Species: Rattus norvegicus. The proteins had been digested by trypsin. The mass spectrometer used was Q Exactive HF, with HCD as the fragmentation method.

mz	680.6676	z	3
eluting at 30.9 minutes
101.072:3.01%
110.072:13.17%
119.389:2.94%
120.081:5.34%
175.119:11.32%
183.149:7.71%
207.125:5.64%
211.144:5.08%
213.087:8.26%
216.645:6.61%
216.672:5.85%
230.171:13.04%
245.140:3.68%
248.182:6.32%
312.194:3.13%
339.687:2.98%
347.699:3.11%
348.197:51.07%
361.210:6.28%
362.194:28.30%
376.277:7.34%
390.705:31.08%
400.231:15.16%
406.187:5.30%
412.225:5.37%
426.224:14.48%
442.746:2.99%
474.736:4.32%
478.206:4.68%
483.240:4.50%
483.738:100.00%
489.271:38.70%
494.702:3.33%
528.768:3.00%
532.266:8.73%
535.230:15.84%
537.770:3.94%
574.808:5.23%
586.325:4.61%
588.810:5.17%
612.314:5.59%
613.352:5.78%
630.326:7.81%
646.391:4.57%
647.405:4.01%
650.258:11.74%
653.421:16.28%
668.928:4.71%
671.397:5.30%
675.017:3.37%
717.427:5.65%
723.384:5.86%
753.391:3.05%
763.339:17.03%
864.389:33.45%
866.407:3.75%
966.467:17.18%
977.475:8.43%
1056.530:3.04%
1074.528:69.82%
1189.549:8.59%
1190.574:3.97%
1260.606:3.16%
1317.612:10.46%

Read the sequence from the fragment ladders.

A neutral mass of 2038.981 Da follows from the precursor at m/z 680.6676 with charge 3+.

We read the y series from the C-terminus, starting from water plus a proton (19.018):
y1 175.119: +156.101 = R
y3 406.187: +231.068 = a gap that fits A + C(+57.02) (order open)
y4 535.230: +129.043 = E
y5 650.258: +115.028 = D
y6 763.339: +113.081 = L/I
y7 864.389: +101.050 = T
y8 977.475: +113.086 = L/I
y9 1074.528: +97.053 = P
y10 1189.549: +115.021 = D
y(n) 1317.612: +128.063 = a gap that fits Q, or A + G (order open)
MH+ - last y ion: 722.38 = an unresolved gap

Series: b; read from: N-terminus; start: a proton (1.007):
b1 361.210: +360.203 = M with the terminal +229.16
b2 489.271: +128.061 = Q
b3 586.325: +97.054 = P
b4 723.384: +137.059 = H
b(n) 966.467: +243.083 = a gap that fits D + Q, or E + N, or G + W (order open)

Partial sequence: [TMT6plex]-MQPH[128.063]DPLTLDE[231.068]R. Each L may be isoleucine.

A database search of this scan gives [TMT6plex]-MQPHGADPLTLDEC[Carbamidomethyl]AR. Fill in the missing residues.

GA weighs 128.059, for the gap of 128.063.
C[Carbamidomethyl]A weighs 231.068, for the gap of 231.068.
The whole peptide comes to 2038.977 Da, against 2038.981 measured.

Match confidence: 0.99
Interpreted peaks: 101.072 -> immonium Q; 110.072 -> immonium H; 175.119 -> y1; 183.149 -> internal PL-CO; 211.144 -> internal PL; 213.087 -> internal DP; 230.171 -> tag ion; 312.194 -> internal PLT; 361.210 -> b1; 362.194 -> b4 2+; 390.705 -> b5 2+; 406.187 -> y3; 426.224 -> b6 2+; 474.736 -> b7-H2O 2+; 478.206 -> internal PHGAD; 483.738 -> b7 2+; 489.271 -> b2; 532.266 -> b8 2+; 535.230 -> y4; 537.770 -> y9 2+; 586.325 -> b3; 588.810 -> b9 2+; 630.326 -> b10-H2O 2+; 650.258 -> y5; 723.384 -> b4; 753.391 -> b12 2+; 763.339 -> y6; 864.389 -> y7; 966.467 -> b7; 977.475 -> y8; 1074.528 -> y9; 1189.549 -> y10; 1317.612 -> y12